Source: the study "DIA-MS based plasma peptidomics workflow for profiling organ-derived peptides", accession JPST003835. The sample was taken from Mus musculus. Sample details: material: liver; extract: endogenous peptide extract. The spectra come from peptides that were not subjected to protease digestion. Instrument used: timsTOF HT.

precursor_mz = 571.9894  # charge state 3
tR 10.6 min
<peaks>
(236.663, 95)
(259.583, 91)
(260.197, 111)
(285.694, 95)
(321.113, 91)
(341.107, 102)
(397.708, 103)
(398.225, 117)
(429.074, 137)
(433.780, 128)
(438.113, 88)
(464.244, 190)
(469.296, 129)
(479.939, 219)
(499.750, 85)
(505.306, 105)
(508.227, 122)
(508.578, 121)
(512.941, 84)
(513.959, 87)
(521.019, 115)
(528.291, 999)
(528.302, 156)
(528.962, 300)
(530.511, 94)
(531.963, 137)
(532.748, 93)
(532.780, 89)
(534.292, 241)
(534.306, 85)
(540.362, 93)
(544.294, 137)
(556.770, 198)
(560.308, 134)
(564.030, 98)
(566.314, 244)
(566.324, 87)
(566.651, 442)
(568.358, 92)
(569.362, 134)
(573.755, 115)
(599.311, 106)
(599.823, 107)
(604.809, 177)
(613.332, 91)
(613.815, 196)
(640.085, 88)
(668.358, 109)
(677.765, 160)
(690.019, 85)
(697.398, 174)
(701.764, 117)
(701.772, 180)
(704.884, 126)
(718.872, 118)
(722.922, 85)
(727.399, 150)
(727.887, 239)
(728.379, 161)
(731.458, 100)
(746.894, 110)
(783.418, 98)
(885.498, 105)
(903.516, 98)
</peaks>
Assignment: RSPKVENDGELKTKL (secure, 99%)
Modifications: none; Elemental formula: C73H128N22O25; Calculated monoisotopic mass: 1712.9421 Da; Mass error: +2.5 ppm; Matched intensity: 27%; Cleavages seen: 6 of 14; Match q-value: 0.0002; Protein match: Solute carrier organic anion transporter family member 1A1 (Slco1a1, Q9QXZ6); Position in protein: 656-670; Taxon: Mus musculus; Precursor neutral mass: 1712.946 Da; Order taken from the database: R1-V5, D8-G9, L11-T13, K14-L15
Matched peaks: y4-NH3^2+ at 236.663; y2 at 260.197; b7-NH3^2+ at 397.708; a5 at 540.362; b10^2+ at 556.770; prec-NH3^3+ at 566.314; prec-NH3^3+ isotope at 566.651; b5 at 568.358; b12-H2O^2+ at 668.358; b6 at 697.398; b13-H2O^2+ at 718.872; y13-NH3^2+ at 727.399; b13^2+ at 727.887; y6 at 731.458; b14-NH3^2+ at 783.418; y8-H2O at 885.498; y8 at 903.516